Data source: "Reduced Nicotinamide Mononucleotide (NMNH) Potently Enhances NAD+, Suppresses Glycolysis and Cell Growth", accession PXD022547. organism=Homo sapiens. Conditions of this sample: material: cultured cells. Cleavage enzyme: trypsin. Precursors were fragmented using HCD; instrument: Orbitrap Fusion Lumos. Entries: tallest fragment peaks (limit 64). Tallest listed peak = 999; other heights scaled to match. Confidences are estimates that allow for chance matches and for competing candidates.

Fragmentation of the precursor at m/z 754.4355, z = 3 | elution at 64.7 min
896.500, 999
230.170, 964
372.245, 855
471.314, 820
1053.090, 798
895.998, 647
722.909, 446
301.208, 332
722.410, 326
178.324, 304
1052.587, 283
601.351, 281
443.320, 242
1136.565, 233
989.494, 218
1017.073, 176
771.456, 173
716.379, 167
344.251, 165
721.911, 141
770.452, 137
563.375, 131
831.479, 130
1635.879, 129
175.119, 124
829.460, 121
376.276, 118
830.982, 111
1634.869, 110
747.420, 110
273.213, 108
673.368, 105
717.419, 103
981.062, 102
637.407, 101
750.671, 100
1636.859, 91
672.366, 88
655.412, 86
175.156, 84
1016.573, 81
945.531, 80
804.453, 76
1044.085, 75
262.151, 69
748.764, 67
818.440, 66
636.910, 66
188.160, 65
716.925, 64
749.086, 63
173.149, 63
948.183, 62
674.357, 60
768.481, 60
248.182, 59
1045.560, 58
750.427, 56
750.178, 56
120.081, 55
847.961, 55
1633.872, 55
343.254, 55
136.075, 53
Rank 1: [TMT6plex]-AAVPSIK[TMT6plex]FC[Carbamidomethyl]LDN[Ammonia-loss]GAK[TMT6plex]
Chance of being right: 0.70
Other contenders: something unlisted, 0.30
Assignments: 120.081 Imm-F, 230.170 tag ion, 273.213 a1, 301.208 b1, 344.251 a2, 372.245 b2, 376.276 y1, 443.320 a3, 471.314 b3, 563.375 b7(2+), 601.351 y4, 636.910 b8(2+), 637.407 b8(2+) 13C, 716.379 y5, 716.925 b9(2+), 747.420 y9(2+), 748.764 precursor-NH3(3+), 768.481 b6, 829.460 y6, 830.982 b11(2+), 831.479 b11(2+) 13C, 895.998 y12(2+), 896.500 y12(2+) 13C, 945.531 y13(2+), 989.494 y7, 1136.565 y8